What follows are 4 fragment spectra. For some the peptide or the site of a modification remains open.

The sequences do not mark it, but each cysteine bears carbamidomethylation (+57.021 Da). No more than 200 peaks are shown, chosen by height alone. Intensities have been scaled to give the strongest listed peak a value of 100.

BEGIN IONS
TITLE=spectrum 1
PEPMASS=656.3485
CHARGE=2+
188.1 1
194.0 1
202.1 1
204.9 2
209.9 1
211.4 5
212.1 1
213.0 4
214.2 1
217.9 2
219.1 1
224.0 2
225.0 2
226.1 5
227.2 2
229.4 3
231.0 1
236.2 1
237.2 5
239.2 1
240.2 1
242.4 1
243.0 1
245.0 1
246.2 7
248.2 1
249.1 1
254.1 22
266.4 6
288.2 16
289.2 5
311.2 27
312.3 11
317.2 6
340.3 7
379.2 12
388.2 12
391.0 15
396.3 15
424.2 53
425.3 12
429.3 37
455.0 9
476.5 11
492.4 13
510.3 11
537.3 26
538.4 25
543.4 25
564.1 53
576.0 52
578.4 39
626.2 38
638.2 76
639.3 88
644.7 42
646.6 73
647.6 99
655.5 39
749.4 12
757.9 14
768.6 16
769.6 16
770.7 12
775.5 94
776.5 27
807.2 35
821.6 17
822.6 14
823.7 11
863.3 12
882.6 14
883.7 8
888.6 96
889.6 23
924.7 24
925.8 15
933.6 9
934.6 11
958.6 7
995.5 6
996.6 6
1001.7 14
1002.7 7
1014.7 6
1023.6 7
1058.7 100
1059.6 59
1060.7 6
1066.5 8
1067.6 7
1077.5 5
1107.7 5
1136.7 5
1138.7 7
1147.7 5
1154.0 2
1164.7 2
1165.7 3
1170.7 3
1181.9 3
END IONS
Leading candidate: (+26.02)-VQGLLEEEAAAR
Probability: 75%
Alternatives: anything else [25%]
Ions assigned: 229.4 y2-NH3, 237.2 b2-NH3, 246.2 y2, 254.1 b2, 311.2 b3, 317.2 y3, 388.2 y4, 396.3 a4, 424.2 b4, 425.3 b4 13C, 537.3 b5, 646.6 y6, 647.6 p-H2O++, 775.5 y7, 776.5 y7 13C, 888.6 y8, 889.6 y8 13C, 924.7 b8, 925.8 b8 13C, 995.5 b9, 1001.7 y9, 1002.7 y9 13C, 1058.7 y10, 1059.6 y10 13C, 1066.5 b10

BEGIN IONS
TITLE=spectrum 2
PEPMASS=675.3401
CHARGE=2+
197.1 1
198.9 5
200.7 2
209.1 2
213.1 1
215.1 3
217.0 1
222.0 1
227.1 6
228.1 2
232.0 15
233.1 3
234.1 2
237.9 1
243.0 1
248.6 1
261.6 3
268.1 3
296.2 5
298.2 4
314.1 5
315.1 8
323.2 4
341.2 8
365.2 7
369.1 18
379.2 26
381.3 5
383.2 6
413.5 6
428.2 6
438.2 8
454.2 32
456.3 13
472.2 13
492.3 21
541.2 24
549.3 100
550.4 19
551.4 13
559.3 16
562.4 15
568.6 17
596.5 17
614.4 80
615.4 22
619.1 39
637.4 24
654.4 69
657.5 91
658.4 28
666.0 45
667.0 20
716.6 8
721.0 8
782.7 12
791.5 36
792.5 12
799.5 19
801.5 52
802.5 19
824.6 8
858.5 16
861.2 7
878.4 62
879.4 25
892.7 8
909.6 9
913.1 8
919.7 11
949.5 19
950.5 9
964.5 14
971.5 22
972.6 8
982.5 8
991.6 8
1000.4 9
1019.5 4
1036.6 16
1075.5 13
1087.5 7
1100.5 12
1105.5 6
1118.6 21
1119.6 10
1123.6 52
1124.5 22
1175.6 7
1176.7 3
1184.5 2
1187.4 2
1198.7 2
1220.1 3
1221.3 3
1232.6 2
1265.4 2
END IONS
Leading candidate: (+42.01)-AISSASIEGLM(+15.99)GR
Probability: 85%
Alternatives: anything else [15%]
Ions assigned: 209.1 b2-H2O, 215.1 y2-NH3, 227.1 b2, 232.0 y2, 296.2 b3-H2O, 314.1 b3, 379.2 y3, 383.2 b4-H2O, 454.2 b5-H2O, 472.2 b5, 492.3 y4, 549.3 y5, 550.4 y5 13C, 559.3 b6, 562.4 y11++, 619.1 y12++, 654.4 b7-H2O, 666.0 p-H2O++, 791.5 y7, 792.5 y7 13C, 801.5 b8, 802.5 b8 13C, 858.5 b9, 878.4 y8, 879.4 y8 13C, 949.5 y9, 950.5 y9 13C, 971.5 b10, 972.6 b10 13C, 1019.5 y10-NH3, 1036.6 y10, 1100.5 b11-H2O, 1105.5 y11-H2O, 1118.6 b11, 1119.6 b11 13C, 1123.6 y11, 1124.5 y11 13C, 1175.6 b12, 1176.7 b12 13C

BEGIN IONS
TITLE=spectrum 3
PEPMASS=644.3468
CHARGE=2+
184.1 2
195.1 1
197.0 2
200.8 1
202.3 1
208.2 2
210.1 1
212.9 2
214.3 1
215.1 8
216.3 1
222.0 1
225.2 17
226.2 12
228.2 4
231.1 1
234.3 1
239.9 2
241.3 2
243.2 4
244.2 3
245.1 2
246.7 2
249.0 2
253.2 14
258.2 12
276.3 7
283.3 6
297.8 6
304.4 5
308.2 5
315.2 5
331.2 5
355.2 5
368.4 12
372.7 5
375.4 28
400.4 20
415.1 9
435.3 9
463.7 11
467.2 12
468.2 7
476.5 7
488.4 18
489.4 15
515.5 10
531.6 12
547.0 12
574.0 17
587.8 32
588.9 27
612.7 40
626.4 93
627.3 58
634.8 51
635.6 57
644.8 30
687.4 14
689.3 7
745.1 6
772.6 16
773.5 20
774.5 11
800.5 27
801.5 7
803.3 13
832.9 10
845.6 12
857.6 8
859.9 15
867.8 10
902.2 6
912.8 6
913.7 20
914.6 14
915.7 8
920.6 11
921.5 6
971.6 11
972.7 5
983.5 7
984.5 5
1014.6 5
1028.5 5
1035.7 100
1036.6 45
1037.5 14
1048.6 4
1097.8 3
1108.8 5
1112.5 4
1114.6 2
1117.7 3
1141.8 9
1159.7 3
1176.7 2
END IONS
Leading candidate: (+26.02)-LLDM(+15.99)DGIIVEK
Probability: 80%
Alternatives: anything else [20%]
Ions assigned: 225.2 a2, 253.2 b2, 276.3 y2, 368.4 b3, 375.4 y3, 488.4 y4, 515.5 b4, 635.6 p-H2O++, 687.4 b6, 773.5 y7, 774.5 y7 13C, 800.5 b7, 801.5 b7 13C, 913.7 b8, 914.6 b8 13C, 920.6 y8, 921.5 y8 13C, 1035.7 y9, 1036.6 y9 13C, 1141.8 b10

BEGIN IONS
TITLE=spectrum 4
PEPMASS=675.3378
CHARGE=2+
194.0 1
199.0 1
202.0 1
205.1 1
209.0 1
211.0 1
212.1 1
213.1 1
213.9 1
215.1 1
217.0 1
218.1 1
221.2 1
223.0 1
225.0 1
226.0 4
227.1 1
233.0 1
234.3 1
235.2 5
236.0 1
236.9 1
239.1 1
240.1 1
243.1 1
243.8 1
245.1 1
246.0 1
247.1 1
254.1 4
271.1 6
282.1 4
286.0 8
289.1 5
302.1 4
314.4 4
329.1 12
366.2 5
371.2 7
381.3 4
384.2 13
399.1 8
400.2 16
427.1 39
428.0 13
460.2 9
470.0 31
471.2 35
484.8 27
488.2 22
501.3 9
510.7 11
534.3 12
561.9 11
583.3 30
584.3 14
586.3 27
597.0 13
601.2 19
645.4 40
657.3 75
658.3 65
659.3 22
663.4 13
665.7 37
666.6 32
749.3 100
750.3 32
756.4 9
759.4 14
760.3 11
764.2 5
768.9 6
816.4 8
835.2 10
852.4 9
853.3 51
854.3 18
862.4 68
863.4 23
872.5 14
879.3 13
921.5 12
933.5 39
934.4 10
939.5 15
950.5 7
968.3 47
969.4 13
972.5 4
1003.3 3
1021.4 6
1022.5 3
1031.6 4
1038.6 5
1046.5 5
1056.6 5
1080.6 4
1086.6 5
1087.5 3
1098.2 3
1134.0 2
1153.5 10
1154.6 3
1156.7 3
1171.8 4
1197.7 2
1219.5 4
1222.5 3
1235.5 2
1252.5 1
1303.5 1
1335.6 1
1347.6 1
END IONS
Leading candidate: ESSLALN(+0.98)YAAGPR
Probability: 90%
Alternatives: ESSLALYN(+0.98)AAGPR [5%]
Ions assigned, assuming the first: 254.1 y2-H2O, 286.0 b3-H2O, 329.1 y3, 399.1 b4-H2O, 400.2 y4, 460.2 a5, 471.2 y5, 488.2 b5, 583.3 b6-H2O, 584.3 b6-H2O 13C, 601.2 b6, 749.3 y7, 750.3 y7 13C, 862.4 y8, 863.4 y8 13C, 879.3 b8, 933.5 y9, 934.4 y9 13C, 950.5 b9, 1021.4 b10, 1022.5 b10 13C, 1046.5 y10

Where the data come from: The sample is from Homo sapiens. The peptides come from proteins digested with trypsin. Low-resolution MS/MS; allow 0.5 m/z on fragment masses.